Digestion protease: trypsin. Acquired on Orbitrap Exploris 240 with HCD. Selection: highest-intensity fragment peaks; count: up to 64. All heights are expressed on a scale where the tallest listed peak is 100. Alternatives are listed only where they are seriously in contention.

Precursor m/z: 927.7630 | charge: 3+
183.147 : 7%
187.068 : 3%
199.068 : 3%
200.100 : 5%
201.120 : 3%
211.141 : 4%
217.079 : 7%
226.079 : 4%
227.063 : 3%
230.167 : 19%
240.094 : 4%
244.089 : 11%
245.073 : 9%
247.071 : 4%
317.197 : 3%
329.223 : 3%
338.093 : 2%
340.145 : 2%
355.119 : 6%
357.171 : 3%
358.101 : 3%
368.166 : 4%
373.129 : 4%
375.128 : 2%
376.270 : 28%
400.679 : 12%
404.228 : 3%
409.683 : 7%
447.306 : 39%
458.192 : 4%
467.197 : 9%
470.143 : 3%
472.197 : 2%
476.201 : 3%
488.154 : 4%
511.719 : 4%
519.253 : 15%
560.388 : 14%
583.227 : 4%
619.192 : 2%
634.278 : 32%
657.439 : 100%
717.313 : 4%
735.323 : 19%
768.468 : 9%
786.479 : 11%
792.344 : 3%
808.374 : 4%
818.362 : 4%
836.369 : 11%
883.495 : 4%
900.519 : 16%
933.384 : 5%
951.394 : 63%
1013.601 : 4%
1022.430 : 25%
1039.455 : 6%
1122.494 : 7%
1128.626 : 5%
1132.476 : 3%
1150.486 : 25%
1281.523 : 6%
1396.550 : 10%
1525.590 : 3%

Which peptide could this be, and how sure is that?
(tmt)-SSDDTTDAQMDEQDLNEPLAK(tmt)
How sure: confident

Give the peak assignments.
y1 (376.270) | y2 (447.306) | y3 (560.388) | y4 (657.439) | y4 2+ (329.223) | y5 (786.479) | y6 (900.519) | y7 (1013.601) | y8 (1128.626) | b1 (317.197) | b2 (404.228) | b3 (519.253) | b4 (634.278) | b5 (735.323) | b6 (836.369) | b7 (951.394) | b8 (1022.430) | b9 (1150.486) | b10 (1281.523) | b11 (1396.550) | b12 (1525.590) | y5-H2O (768.468) | y6-NH3 (883.495) | b5-H2O (717.313) | b6-H2O (818.362) | b7-H2O (933.384) | b9-H2O (1132.476) | a6 (808.374) | a9 (1122.494) | int PL-CO (183.147) | int DA (187.068) | int DT-H2O (199.068) | int AQ (200.100) | int PL (211.141) | int DT (217.079) | int DE-H2O (227.063) | int QD (244.089) | int DE (245.073) | int MD (247.071) | int DEQ-H2O (355.119) | int QDL (357.171) | int DEQ (373.129) | int QMD (375.128) | int DLNE (472.197) | int DEQD (488.154) | cleaved tag (230.167)